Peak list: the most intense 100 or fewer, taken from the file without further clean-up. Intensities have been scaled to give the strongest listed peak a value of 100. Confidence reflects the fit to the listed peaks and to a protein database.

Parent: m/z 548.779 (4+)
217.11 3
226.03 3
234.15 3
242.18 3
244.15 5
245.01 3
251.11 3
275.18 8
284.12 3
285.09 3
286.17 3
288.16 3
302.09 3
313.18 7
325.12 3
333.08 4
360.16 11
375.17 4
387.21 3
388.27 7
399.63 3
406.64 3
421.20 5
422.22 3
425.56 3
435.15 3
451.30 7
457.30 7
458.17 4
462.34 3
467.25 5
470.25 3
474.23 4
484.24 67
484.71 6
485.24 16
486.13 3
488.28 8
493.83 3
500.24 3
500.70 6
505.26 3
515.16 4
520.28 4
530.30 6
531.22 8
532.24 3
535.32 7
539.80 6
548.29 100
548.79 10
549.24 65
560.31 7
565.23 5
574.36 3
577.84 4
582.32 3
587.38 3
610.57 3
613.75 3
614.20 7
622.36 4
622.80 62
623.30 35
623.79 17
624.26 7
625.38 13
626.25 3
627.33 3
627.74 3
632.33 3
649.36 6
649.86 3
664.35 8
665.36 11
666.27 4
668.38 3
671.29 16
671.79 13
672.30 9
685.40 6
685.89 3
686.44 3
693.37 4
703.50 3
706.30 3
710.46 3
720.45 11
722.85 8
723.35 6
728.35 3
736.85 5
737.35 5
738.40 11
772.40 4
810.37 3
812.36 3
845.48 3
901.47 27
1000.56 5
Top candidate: MLREQEREGDPMANFIKK (0.99)
Explained intensity: 16% | Bond coverage: 9 of 17 | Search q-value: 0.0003 | From protein: BUD13 homolog (BUD13, Q9BRD0) | Residues: 534-551 | Taxon: Homo sapiens | Observed mass: 2191.087 Da | Order not fixed by the main ion series: M1-E4, Q5-R7, E8-D10
Matched peaks: 622.80 (b10(2+)) | 671.29 (b11(2+)) | 625.38 (y11(2+)) | 720.45 (y6) | 275.18 (y2) | 535.32 (y4) | 388.27 (y3) | 530.30 (b4) | 649.36 (y5) | 217.11 (a2)

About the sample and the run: Derived from Homo sapiens. Experimental condition: strain: HEK293A; material: cells; genotype: co-transfected NTD-RRP1B and CTD-PP1g split TurboID; treatment: biotin labeling; time: 4 h biotin labeling; extract: streptavidin affinity purification, on-bead digestion. Protein digestion was performed with trypsin. Spectra from LTQ Orbitrap, fragmentation method HCD. MS2 resolution: low (0.5 m/z tolerance).